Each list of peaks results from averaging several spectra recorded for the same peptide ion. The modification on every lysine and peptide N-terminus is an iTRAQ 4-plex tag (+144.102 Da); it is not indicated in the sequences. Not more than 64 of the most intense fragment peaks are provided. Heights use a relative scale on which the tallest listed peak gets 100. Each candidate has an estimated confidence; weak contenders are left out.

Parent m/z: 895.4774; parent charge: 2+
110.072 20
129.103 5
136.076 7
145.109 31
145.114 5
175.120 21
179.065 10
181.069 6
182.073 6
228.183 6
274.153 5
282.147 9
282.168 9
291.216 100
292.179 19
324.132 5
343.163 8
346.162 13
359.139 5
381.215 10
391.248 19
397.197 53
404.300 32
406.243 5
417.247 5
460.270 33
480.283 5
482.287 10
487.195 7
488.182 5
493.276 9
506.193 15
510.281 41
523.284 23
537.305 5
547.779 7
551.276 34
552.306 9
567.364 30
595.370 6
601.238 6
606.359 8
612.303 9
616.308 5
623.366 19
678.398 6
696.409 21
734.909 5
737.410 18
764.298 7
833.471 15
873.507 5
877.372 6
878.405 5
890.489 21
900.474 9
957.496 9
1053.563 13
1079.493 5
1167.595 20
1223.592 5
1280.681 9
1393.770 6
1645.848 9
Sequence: HDLINYGHEYIK [near certain, 99%]
Chemical formula: C77[13C]6H124N20[15N]2O22; Explained intensity: 60%; Residues whose order the peaks leave open: none
Matched peaks:
| m/z | ion |
|---|---|
| 291.216 | y1 |
| 404.300 | y2 |
| 567.364 | y3 |
| 696.409 | y4 |
| 833.471 | y5 |
| 890.489 | y6 |
| 1053.563 | y7 |
| 1167.595 | y8 |
| 1280.681 | y9 |
| 1393.770 | y10 |
| 282.168 | b1 |
| 397.197 | b2 |
| 510.281 | b3 |
| 623.366 | b4 |
| 737.410 | b5 |
| 900.474 | b6 |
| 957.496 | b7 |
| 547.779 | b8++ |
| 1223.592 | b9 |
| 612.303 | b9++ |
| 678.398 | y4-H2O |
| 482.287 | a3 |
| 595.370 | a4 |
| 324.132 | int(GHE) |
| 487.195 | int(YGHE) |
| 110.072 | imm H |
| 136.076 | imm Y |
| 145.109 | tag ion |

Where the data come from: The sample derives from Plasmodium falciparum. Fragmentation type: HCD.